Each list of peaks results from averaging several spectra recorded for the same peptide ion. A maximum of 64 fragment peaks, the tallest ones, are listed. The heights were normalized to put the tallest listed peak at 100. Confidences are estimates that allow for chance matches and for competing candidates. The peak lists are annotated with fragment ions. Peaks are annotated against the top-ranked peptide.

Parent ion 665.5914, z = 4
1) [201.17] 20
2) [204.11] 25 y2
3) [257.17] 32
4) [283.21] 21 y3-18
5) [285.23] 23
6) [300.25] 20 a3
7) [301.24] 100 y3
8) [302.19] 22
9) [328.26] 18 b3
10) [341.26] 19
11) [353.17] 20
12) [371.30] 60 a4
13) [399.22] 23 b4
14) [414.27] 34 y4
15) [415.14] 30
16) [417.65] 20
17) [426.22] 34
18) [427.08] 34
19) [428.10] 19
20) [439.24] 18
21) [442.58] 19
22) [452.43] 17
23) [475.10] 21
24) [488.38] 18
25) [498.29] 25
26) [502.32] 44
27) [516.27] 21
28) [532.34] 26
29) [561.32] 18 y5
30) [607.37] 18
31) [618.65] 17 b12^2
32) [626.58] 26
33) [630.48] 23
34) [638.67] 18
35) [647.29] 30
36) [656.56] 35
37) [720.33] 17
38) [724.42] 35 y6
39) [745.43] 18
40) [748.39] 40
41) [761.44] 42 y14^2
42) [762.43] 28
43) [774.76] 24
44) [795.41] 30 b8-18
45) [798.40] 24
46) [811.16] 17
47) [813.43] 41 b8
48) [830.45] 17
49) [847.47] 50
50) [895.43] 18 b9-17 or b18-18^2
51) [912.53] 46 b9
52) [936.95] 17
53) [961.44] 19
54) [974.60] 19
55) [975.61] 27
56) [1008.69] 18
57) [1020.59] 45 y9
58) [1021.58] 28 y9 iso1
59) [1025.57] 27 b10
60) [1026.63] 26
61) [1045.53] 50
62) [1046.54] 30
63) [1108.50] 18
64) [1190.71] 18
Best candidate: IVDAQGNDVLIPGTDMPAQYFLPGK (firm)
Modified residues: none
Theoretical neutral mass: 2658.3363 Da
Backbone bonds with an ion: 13 of 24
Order taken from the database: I1-D3, Q5-D8, G13-M16, P17-Q19, G24-K25

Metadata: This sample is of Escherichia coli origin. Spectra were acquired by HCD fragmentation. Expect fragment mass errors of up to 0.5 m/z.